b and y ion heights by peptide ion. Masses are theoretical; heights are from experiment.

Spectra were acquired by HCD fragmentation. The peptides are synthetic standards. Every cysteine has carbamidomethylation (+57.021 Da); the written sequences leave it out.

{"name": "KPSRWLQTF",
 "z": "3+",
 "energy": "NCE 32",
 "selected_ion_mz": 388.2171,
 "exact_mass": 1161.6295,
 "peaks": [[157.097, 0.016, "b3++"], [166.086, 1.000, "y1+"], [226.155, 0.035, "b2+"], [235.148, 0.016, "b4++"], [267.134, 0.179, "y2+"], [328.187, 0.053, "b5++"], [384.729, 0.380, "b6++"], [448.759, 0.163, "b7++"], [469.288, 0.053, "b4+"], [499.283, 0.111, "b8++"], [655.367, 0.049, "b5+"], [896.510, 0.078, "b7+"]]}

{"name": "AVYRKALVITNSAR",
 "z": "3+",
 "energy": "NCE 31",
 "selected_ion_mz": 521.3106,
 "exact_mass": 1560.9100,
 "peaks": [[171.113, 0.154, "b2+"], [175.119, 0.085, "y1+"], [246.156, 0.026, "y2+"], [274.643, 0.022, "y5++"], [331.185, 0.047, "y6++"], [333.188, 0.072, "y3+"], [345.208, 0.042, "b6++"], [401.750, 0.106, "b7++"], [447.231, 0.301, "y4+"], [451.285, 0.171, "b8++"], [490.277, 0.040, "b4+"], [507.827, 0.080, "b9++"], [548.279, 1.000, "y5+"], [558.350, 0.011, "b10++"], [614.878, 0.013, "y11++"], [618.372, 0.071, "b5+"], [661.363, 0.719, "y6+"], [689.409, 0.091, "b6+"], [696.410, 0.225, "y12++"], [745.944, 0.028, "y13++"], [760.431, 0.172, "y7+"], [802.493, 0.129, "b7+"], [901.562, 0.111, "b8+"], [1014.646, 0.019, "b9+"]]}

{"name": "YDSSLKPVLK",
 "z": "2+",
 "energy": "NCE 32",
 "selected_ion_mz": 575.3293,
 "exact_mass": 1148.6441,
 "peaks": [[147.113, 0.583, "y1+"], [260.197, 0.359, "y2+"], [279.098, 0.818, "b2+"], [292.710, 0.003, "y5++"], [349.252, 0.038, "y6++"], [359.265, 0.032, "y3+"], [366.130, 0.135, "b3+"], [392.768, 0.125, "y7++"], [396.200, 0.007, "b7++"], [436.284, 0.991, "y8++"], [445.735, 0.009, "b8++"], [453.162, 0.049, "b4+"], [456.318, 1.000, "y4+"], [493.798, 0.500, "y9++"], [566.246, 0.055, "b5+"], [584.413, 0.314, "y5+"], [694.341, 0.040, "b6+"], [697.497, 0.194, "y6+"], [784.529, 0.199, "y7+"], [791.393, 0.021, "b7+"], [871.561, 0.521, "y8+"], [890.462, 0.123, "b8+"], [986.588, 0.264, "y9+"], [1003.546, 0.095, "b9+"]]}

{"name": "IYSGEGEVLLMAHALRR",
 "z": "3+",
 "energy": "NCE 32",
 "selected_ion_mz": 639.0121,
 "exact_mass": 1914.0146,
 "peaks": [[175.119, 0.064, "y1+"], [277.155, 0.070, "b2+"], [364.187, 0.008, "b3+"], [540.827, 0.011, "y9++"], [590.361, 0.039, "y10++"], [654.882, 0.012, "y11++"], [683.393, 0.109, "y12++"], [747.914, 0.021, "y13++"], [776.425, 0.164, "y14++"], [819.941, 1.000, "y15++"], [901.473, 0.253, "y16++"]]}

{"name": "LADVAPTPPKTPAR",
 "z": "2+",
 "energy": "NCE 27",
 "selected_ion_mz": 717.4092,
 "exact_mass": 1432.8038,
 "peaks": [[175.119, 0.034, "y1+"], [185.128, 0.052, "b2+"], [300.155, 0.230, "b3+"], [343.209, 0.047, "y3+"], [383.732, 0.168, "y7++"], [399.224, 0.171, "b4+"], [434.256, 0.008, "y8++"], [444.257, 0.023, "y4+"], [470.261, 0.213, "b5+"], [482.782, 0.243, "y9++"], [518.301, 0.207, "y10++"], [567.835, 0.132, "y11++"], [625.349, 0.111, "y12++"], [660.867, 0.041, "y13++"], [668.361, 0.026, "b7+"], [669.404, 0.038, "y6+"], [766.457, 0.232, "y7+"], [867.505, 0.041, "y8+"], [964.557, 1.000, "y9+"], [990.562, 0.011, "b10+"], [1035.595, 0.224, "y10+"], [1091.609, 0.013, "b11+"], [1134.663, 0.018, "y11+"], [1249.690, 0.023, "y12+"], [1259.699, 0.011, "b13+"]]}

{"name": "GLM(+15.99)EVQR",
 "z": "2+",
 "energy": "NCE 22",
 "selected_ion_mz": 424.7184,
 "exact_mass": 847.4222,
 "peaks": [[171.113, 0.317, "b2+"], [175.119, 0.131, "y1+"], [303.178, 0.168, "y2+"], [318.148, 0.161, "b3+"], [339.666, 0.931, "y5++"], [396.208, 0.118, "y6++"], [402.246, 0.181, "y3+"], [447.191, 0.069, "b4+"], [531.289, 0.600, "y4+"], [546.259, 0.047, "b5+"], [674.318, 0.022, "b6+"], [678.324, 1.000, "y5+"]]}

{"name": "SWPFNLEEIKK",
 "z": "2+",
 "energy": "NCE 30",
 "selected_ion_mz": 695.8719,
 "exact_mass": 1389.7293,
 "peaks": [[147.113, 0.040, "y1+"], [274.119, 0.238, "b2+"], [275.208, 0.029, "y2+"], [371.171, 0.005, "b3+"], [388.292, 0.021, "y3+"], [510.790, 0.014, "y8++"], [517.334, 0.030, "y4+"], [559.316, 1.000, "y9++"], [646.377, 0.045, "y5+"], [652.356, 0.025, "y10++"], [759.461, 0.045, "y6+"], [873.504, 0.142, "y7+"], [1020.572, 0.104, "y8+"], [1117.625, 0.565, "y9+"]]}

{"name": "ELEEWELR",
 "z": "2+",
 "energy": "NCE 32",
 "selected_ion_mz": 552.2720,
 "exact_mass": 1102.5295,
 "peaks": [[175.119, 0.340, "y1+"], [243.134, 0.215, "b2+"], [288.203, 0.693, "y2+"], [302.166, 0.049, "y4++"], [372.177, 0.047, "b3+"], [417.246, 0.602, "y3+"], [487.751, 0.007, "y7++"], [501.219, 0.011, "b4+"], [603.325, 1.000, "y4+"], [687.298, 0.007, "b5+"], [732.367, 0.715, "y5+"], [816.341, 0.004, "b6+"], [861.410, 0.860, "y6+"], [974.494, 0.039, "y7+"]]}